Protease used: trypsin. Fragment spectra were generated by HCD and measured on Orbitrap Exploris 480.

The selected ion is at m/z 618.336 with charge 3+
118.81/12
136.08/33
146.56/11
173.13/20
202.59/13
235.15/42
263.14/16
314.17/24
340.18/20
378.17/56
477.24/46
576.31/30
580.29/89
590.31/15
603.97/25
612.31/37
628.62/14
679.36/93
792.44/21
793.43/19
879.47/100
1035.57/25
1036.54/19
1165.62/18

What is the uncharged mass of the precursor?
The m/z less the proton mass (1.00728), all multiplied by 3, is 1851.986 Da.

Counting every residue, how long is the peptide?
16 amino acid residues.

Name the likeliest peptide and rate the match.
- VYDVVIEGVSLVQNYR, almost certain

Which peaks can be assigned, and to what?
879.47 is y7 | 679.36 is y5 | 580.29 is y4 | 378.17 is b3 | 477.24 is b4 | 235.15 is a2 | 136.08 is immonium Y | 576.31 is b5 | 1035.57 is y9 | 314.17 is int DVV | 792.44 is y6 | 340.18 is y5++ | 263.14 is b2

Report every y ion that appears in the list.
y4, y5, y6, y7 and y9.

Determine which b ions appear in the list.
b2, b3, b4 and b5.